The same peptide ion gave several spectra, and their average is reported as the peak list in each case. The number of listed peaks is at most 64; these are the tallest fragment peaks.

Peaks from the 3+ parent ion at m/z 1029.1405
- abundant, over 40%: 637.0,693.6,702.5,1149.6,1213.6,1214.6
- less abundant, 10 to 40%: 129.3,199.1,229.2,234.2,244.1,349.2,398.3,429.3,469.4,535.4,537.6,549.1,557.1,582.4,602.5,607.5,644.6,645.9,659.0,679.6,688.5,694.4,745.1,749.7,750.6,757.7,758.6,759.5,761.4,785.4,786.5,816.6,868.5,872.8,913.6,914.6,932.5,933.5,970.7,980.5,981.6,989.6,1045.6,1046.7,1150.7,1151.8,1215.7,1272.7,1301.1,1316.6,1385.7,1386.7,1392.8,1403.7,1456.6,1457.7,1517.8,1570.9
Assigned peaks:
mz,ion
234.2,y2+
349.2,y3+
535.4,y4+
785.4,y6+
932.5,y7+
1045.6,y8+
1213.6,y10+
607.5,y10++
1456.6,y12+
582.4,b5+
679.6,b6+
913.6,b8+
970.7,b9+
1316.6,b12+
659.0,b12++
1403.7,b13+
702.5,b13++
693.6,b13-H2O++
786.5,y6+ iso1
933.5,y7+ iso1
1046.7,y8+ iso1
1214.6,y10+ iso1
1457.7,y12+ iso1
Sequence: IPYHAPSFGGC(cam)ESIIDQPAIM(ox)SYWDSK
Reliability: very high
Not ruled out: none in contention
Modifications: carbamidomethylation on C11 and oxidation on M21
Stretches of unproven order: I1-A5, S7-F8, G10-E12, D16-Q17, P18-A19, S22-Y23, S26-K27

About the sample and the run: This sample is of Zea mays origin. Acquired with HCD fragmentation. Fragment tolerance: 0.5 m/z.